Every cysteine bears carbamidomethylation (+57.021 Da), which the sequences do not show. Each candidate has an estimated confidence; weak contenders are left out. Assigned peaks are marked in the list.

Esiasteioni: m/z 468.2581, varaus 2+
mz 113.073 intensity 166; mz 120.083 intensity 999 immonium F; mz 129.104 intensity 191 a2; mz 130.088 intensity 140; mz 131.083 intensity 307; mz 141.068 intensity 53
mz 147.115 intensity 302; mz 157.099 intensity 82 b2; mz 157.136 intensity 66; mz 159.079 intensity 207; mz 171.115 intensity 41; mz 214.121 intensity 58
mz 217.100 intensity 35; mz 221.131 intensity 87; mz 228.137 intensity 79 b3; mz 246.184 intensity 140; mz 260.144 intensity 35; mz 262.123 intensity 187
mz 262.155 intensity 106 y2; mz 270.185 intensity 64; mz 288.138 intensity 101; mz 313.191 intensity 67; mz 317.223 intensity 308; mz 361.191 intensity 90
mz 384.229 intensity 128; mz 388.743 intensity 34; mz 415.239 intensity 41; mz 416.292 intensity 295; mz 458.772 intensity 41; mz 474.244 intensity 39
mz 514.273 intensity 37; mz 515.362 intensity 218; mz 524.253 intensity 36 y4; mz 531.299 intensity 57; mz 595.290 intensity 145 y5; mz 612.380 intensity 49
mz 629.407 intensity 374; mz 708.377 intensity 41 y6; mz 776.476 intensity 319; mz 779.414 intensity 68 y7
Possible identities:
1) GVAIAFDSR - 99%
Theoretical neutral mass: 934.4872 Da
Share of listed intensity explained: 30%
From protein: Phosphoglucomutase (RAK27_08770, A0AAW9K4Y3)
Protein positions: 87-95
Species: Carnobacterium maltaromaticum
Precursor neutral mass: 934.502 Da
Residues the ladder does not order: G1-V2, F6-D7, S8-R9
Probably co-isolated: GTFNVVAVK (2+), giving y1 147.115, b2 159.079, y2 246.184, y3 317.223, y4 416.292, y5 515.362, y6 629.407, y7 776.476

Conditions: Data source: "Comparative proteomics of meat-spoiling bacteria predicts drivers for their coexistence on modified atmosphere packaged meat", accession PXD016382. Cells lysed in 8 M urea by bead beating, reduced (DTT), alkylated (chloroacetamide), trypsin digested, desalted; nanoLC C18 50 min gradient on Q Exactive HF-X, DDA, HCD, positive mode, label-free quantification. Recorded for this sample: material: bacterial cells; medium: meat simulation medium; time: exponential growth phase. Digestion: trypsin. MS2 spectra: HCD, acquired on Q Exactive HF-X.